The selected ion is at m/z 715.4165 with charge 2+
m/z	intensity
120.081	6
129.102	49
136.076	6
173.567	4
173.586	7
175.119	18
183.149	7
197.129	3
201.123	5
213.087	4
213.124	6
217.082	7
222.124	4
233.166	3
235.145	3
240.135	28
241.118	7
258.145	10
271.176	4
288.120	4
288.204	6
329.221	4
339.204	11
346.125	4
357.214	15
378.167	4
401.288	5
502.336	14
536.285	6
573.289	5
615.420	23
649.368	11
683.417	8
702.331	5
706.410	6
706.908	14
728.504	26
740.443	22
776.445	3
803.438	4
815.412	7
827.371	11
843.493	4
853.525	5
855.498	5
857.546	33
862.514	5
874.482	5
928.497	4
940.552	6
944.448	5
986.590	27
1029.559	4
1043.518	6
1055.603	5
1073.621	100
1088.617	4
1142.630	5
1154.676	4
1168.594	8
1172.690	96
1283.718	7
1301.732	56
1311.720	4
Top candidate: KEVSEEILTILR
Reliability: firm, 99%
Molecular formula: C63H112N16O21; Matched intensity: 70%; Bond coverage: 11 of 11; Stretches of unproven order: none
What each peak is: y1 175.119, int(SE) 217.082, b2-H2O 240.135, b2-NH3 241.118, b2 258.145, y2-NH3 271.176, y2 288.204, a3 329.221, b3-H2O 339.204, int(SEE) 346.125, b3 357.214, y3 401.288, y4 502.336, b5 573.289, y5 615.420, b6 702.331, prec-H2O(2+) 706.410, prec-NH3(2+) 706.908, y6 728.504, b7 815.412, y7 857.546, b8 928.497, y8 986.590, y9-H2O 1055.603, y9 1073.621, b10 1142.630, y10-H2O 1154.676, y10 1172.690, y11-H2O 1283.718, y11 1301.732
Likely co-fragmented peptide: GIHVEIPGAQAESLGPLQVAR (3+, m/z 714.73): b5 536.285, b6 649.368, y6 683.417, y7 740.443, b8 803.438, y8 853.525, b9 874.482

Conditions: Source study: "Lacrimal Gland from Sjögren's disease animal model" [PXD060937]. Sample source (organism): Mus musculus. Conditions of this sample: material: lacrimal gland; strain: NOR/LtJ (NOD-derived); health: Sjögren's disease model (dry eye); time: 38 weeks of age; extract: urea lysate, S-Trap tryptic digest. Proteins were cut into peptides with trypsin. Instrument: Orbitrap Fusion ETD (fragmentation by HCD).